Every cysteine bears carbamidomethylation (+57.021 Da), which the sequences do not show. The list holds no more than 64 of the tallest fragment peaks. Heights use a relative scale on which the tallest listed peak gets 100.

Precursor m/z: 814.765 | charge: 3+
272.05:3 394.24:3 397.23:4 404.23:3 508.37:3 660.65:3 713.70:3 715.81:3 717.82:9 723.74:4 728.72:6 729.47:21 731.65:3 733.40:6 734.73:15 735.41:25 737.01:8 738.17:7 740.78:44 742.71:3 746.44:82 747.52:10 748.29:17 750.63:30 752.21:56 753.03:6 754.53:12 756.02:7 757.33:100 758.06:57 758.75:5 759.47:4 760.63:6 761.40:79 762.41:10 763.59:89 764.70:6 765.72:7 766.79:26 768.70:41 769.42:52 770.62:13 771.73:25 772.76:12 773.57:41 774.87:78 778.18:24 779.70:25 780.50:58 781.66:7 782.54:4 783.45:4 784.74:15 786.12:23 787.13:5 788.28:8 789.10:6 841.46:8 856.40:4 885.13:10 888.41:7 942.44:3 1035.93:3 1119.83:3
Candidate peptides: no reliable match

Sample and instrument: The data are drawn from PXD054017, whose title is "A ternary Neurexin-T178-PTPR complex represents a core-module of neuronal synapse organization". The study covers Mus musculus and Rattus norvegicus. Sample details: material: brain membrane fraction; treatment: affinity purification with anti-NRX1-3; method: Orbitrap Elite, CID top10. Proteolytic enzyme: trypsin. Peptides were fragmented with CID. Expect fragment mass errors of up to 0.5 m/z.